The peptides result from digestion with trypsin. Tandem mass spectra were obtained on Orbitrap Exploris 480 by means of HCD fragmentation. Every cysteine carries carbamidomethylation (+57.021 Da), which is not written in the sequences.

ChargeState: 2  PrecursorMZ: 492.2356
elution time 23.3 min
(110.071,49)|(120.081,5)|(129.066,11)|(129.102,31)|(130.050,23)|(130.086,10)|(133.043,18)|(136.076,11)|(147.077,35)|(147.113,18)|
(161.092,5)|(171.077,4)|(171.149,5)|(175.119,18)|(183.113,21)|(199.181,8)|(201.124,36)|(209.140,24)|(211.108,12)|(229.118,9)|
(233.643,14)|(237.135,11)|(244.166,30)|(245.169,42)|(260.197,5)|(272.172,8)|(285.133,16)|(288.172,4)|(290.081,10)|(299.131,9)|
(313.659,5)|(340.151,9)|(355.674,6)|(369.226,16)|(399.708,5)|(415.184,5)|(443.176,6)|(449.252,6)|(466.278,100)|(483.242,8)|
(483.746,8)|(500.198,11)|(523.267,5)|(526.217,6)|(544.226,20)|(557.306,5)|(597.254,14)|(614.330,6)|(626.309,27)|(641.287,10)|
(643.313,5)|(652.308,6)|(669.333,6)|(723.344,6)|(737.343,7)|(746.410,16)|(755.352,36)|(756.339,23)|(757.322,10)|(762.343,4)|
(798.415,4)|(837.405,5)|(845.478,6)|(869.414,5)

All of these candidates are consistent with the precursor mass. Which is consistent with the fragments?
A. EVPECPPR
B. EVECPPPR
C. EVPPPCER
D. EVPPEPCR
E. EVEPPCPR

Answer: B (EVECPPPR).

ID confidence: 99%
Fragment annotation: 133.04 immonium C(cam), 175.12 y1, 201.12 a2, 211.11 b2-H2O, 229.12 b2, 233.64 y4++, 272.17 y2, 313.66 y5++, 340.15 b3-H2O, 369.23 y3, 449.25 y4-NH3, 466.28 y4, 626.31 y5, 737.34 y6-H2O, 755.35 y6